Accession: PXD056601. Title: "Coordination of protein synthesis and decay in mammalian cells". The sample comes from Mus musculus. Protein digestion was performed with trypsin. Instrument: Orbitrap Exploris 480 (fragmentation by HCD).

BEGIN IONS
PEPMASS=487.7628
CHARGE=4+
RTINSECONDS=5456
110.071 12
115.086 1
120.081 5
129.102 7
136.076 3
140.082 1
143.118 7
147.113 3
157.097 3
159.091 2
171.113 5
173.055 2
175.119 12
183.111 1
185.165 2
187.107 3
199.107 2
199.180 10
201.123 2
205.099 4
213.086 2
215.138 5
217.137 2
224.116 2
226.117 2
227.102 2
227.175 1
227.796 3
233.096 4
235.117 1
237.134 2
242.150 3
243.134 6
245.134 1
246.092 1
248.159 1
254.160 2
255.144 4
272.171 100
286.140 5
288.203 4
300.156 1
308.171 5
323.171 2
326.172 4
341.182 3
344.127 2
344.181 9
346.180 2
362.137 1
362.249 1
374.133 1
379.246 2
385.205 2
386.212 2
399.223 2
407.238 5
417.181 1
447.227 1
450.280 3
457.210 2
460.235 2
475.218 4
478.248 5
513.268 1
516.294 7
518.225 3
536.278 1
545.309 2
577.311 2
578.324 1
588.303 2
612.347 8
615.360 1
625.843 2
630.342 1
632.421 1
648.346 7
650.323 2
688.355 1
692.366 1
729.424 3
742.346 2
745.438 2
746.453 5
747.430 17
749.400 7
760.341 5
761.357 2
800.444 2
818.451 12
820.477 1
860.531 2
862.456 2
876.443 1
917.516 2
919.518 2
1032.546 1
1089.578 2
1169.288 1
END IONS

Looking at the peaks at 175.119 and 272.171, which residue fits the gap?
The gap comes to 97.052. The residue that fits is proline (P), residue mass 97.053.

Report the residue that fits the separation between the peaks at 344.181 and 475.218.
Between the peaks lies a gap of 131.037, matching methionine (M), for which the residue mass is 131.040.

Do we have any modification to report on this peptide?
Modifications to report: none.

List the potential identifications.
  IETMLGDVAVAVHPKDPR (high)

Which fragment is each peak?
110.071 Imm-H, 143.118 internal LG-28, 171.113 internal LG, 173.055 internal GD, 175.119 y1, 205.099 internal TM-28, 213.086 internal DP, 215.138 a2, 217.137 internal ML-28, 233.096 internal TM, 235.117 internal HP, 237.134 internal VH, 242.150 internal AVA, 243.134 b2, 245.134 internal ML, 254.160 y2-18, 255.144 y2-17, 272.171 y2, 286.140 internal LGD, 308.171 internal AVH, 326.172 b3-18, 341.182 internal PKD, 344.127 internal ETM-18, 344.181 b3, 346.180 internal TML, 362.137 internal ETM, 385.205 internal LGDV, 407.238 internal VAVH, 417.181 internal MLGD, 447.227 a4, 457.210 b4-18, 475.218 b4, 545.309 y10(2+), 588.303 b5, 612.347 y5, 742.346 b7-18, 749.400 y6, 760.341 b7, 919.518 y8

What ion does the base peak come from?
m/z 272.171 is y2: the last 2 residues (PR), charge 1+.

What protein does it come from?
Valine--tRNA ligase (Vars1, Q9Z1Q9), residues 537 to 554.